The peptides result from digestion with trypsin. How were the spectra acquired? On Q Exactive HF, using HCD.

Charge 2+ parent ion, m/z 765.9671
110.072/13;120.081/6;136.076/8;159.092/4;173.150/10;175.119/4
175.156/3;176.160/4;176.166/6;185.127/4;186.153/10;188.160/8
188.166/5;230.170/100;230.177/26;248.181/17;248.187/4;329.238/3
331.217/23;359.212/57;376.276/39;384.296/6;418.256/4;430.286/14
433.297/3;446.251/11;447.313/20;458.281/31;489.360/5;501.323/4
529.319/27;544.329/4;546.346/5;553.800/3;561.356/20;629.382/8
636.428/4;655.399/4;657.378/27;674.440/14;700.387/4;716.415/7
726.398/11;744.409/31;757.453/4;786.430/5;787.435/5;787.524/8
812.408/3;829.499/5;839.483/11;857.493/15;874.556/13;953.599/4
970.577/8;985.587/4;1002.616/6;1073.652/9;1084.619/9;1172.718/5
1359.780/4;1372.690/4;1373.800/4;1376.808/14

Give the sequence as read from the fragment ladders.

The precursor ion at m/z 765.9671 carries charge 2+, so its neutral mass is 1529.920 Da.

y ladder from the C-terminus, baseline water + proton = 19.018:
y1 376.276: +357.258 = K(+229.16)
y2 447.313: +71.037 = A
y3 561.356: +114.043 = N
y4 674.440: +113.084 = L/I
y5 787.524: +113.084 = L/I
y6 874.556: +87.032 = S
y7 1002.616: +128.060 = Q
y8 1073.652: +71.036 = A
y9 1172.718: +99.066 = V
Step from the last y ion to MH+: 358.21 = E with the terminal +229.16

We read the b series from the N-terminus, starting from a proton (1.007):
b1 359.212: +358.205 = E with the terminal +229.16
b2 458.281: +99.069 = V
b3 529.319: +71.038 = A
b4 657.378: +128.059 = Q
b5 744.409: +87.031 = S
b6 857.493: +113.084 = L/I
b7 970.577: +113.084 = L/I
b8 1084.619: +114.042 = N
Final b -> MH+ less water: 428.30 = possibly A + K(+229.16) (order not shown)

We match the spectrum to [TMT6plex]-EVAQSLLNAK[TMT6plex], calculated mass 1529.918 Da. The masses do not tell L from I, so that choice is not read from the ladders.

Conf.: 99%
Peak assignments: 230.170 [whole tag]; 331.217 [a1]; 359.212 [b1]; 376.276 [y1]; 430.286 [a2]; 447.313 [y2]; 458.281 [b2]; 501.323 [a3]; 529.319 [b3]; 544.329 [y3-NH3]; 561.356 [y3]; 629.382 [a4]; 657.378 [b4]; 674.440 [y4]; 716.415 [a5]; 726.398 [b5-H2O]; 744.409 [b5]; 757.453 [prec-NH3++]; 787.524 [y5]; 829.499 [a6]; 839.483 [b6-H2O]; 857.493 [b6]; 874.556 [y6]; 970.577 [b7]; 985.587 [y7-NH3]; 1002.616 [y7]; 1073.652 [y8]; 1084.619 [b8]; 1172.718 [y9]